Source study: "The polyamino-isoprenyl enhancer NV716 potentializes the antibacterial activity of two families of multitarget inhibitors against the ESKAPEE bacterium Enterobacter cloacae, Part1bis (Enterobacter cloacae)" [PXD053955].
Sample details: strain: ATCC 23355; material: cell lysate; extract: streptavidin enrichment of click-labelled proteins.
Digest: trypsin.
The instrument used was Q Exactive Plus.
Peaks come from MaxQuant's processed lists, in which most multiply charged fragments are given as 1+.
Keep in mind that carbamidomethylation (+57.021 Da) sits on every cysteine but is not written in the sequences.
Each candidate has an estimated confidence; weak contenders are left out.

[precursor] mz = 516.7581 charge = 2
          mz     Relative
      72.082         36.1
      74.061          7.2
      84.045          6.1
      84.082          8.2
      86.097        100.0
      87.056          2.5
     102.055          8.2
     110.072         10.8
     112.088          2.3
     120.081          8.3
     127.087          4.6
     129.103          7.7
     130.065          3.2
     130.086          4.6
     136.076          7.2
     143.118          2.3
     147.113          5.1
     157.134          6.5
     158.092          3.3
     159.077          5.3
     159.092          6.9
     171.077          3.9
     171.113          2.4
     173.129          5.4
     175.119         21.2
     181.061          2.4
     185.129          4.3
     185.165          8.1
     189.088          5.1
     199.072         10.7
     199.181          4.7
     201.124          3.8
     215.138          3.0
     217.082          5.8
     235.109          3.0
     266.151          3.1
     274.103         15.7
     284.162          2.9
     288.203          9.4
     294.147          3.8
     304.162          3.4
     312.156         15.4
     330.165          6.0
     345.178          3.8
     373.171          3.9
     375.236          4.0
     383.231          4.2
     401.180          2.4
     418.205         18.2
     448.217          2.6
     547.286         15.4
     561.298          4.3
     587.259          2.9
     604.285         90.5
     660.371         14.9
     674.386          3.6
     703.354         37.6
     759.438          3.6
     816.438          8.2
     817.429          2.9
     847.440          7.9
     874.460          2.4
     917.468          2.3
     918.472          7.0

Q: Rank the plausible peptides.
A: ESLVWNER
Posterior probability: 99%
Could also be: none close

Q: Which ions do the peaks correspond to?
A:
175.119	y1
304.162	y2
418.205	y3
604.285	y4
703.354	y5
816.438	y6
217.082	b2
330.165	b3
158.092	y1-17
401.180	y3-17
587.259	y4-17
199.072	b2-18
312.156	b3-18
102.055	a1
189.088	a2
173.129	int(SL-28)
201.124	int(SL)
72.082	imm(V)
84.045	imm(E-18)
86.097	imm(L/I)
87.056	imm(N)
112.088	imm(R-17)
159.092	imm(W)

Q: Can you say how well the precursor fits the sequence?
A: By calculation the m/z is 516.7591, which means an error of -1.9 ppm.

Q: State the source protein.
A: DUF6531 domain-containing protein (N5E88_10855, A0AA42QYH1), residues 695 to 702 (other genes whose proteins hold it: 8).

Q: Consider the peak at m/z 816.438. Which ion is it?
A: m/z 816.438 is assigned as y6, that is, the last 6 residues (LVWNER), charge 1+.